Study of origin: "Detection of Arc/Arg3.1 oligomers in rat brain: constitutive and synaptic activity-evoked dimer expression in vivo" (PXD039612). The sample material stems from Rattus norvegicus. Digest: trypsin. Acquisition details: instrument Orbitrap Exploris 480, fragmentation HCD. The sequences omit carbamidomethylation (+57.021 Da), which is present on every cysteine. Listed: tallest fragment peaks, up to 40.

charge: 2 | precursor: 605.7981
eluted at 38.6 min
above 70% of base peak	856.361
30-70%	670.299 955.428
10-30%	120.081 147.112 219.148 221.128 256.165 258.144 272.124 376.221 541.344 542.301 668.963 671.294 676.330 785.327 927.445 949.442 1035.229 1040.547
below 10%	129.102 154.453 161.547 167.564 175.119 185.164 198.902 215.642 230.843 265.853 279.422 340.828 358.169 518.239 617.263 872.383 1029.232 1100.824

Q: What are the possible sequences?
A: AAIVADCSTFR
Confidence: almost certain

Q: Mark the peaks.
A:
- y1, 175.119
- y5, 670.299
- y6, 785.327
- y7, 856.361
- y8, 955.428
- b3, 256.165
- F immonium, 120.081

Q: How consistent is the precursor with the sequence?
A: Theoretical m/z 605.7979; mass error +0.4 ppm.

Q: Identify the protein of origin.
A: Eukaryotic translation initiation factor 4 gamma, 3 (Eif4g3, A0A8I6A378), residues 1657 to 1667 (shared; other genes: 1).

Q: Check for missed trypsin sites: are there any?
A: Missed cleavages: none.